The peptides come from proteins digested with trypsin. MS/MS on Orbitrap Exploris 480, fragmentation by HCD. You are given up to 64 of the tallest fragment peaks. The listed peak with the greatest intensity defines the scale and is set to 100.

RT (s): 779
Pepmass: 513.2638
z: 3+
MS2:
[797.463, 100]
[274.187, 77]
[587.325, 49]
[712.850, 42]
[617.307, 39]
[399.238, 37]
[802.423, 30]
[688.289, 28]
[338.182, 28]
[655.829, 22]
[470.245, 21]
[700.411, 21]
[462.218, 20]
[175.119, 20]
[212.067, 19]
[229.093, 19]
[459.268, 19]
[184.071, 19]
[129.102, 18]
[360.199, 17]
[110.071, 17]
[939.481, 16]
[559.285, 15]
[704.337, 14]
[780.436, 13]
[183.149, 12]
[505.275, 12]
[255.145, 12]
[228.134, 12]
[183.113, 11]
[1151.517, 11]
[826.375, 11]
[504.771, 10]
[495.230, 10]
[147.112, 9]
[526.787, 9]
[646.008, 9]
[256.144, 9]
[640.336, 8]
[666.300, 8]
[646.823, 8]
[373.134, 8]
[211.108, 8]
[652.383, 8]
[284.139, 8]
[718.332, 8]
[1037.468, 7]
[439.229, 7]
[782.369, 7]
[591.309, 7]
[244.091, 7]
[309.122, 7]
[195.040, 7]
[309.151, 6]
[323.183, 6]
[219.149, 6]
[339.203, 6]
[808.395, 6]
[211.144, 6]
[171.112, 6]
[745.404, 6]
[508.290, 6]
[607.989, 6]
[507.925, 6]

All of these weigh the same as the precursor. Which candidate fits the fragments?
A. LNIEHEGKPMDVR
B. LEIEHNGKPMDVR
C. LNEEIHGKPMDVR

Pick C, LNEEIHGKPMDVR.

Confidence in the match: very high
Ions assigned: 175.119 is y1, 274.187 is y2, 617.307 is y5, 745.404 is y6, 802.423 is y7, 939.481 is y8, 470.245 is y8^2, 526.787 is y9^2, 591.309 is y10^2, 655.829 is y11^2, 712.850 is y12^2, 228.134 is b2, 646.823 is y11-18^2, 704.337 is y12-17^2, 211.108 is b2-17, 323.183 is int(HGK), 373.134 is int(NEE), 110.071 is H immonium
Likely interfering peptide: NNPIQVGQR, 2+, precursor 513.28. Ions: 229.093 is b2, 360.199 is y3, 439.229 is b4, 459.268 is y4, 587.325 is y5, 700.411 is y6, 797.463 is y7